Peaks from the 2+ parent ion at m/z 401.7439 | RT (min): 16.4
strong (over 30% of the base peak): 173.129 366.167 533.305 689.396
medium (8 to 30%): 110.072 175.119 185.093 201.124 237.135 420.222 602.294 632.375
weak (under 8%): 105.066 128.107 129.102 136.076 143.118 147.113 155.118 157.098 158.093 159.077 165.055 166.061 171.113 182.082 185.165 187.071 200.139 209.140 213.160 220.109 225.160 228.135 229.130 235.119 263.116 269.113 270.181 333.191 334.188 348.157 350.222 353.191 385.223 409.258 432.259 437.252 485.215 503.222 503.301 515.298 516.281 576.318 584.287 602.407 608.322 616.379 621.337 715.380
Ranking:
  LGVLSSAR 99%
Formula: C34H63N11O11
Mass error: +3.0 ppm
Cleavages seen: 6 of 7
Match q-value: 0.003
Peptide ends: one end was not made by the enzyme
Stretches of unproven order: S6-A7
Fragment ions: 175.119 = y1 | 333.191 = y3 | 420.222 = y4 | 533.305 = y5 | 632.375 = y6 | 689.396 = y7 | 171.113 = b2 | 270.181 = b3 | 158.093 = y1-NH3 | 229.130 = y2-NH3 | 515.298 = y5-H2O | 516.281 = y5-NH3 | 143.118 = a2

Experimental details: Species sampled: Desulfofundulus sp. TPOSR. The sample: strain: TPOSR (DSM 110707); genome: GCF_011393055.1; material: cells; treatment: lactate (20 mM) as electron donor; time: mid-exponential phase. Proteins were proteolysed with trypsin. MS instrument: Orbitrap Exploris 480 | fragmentation: HCD.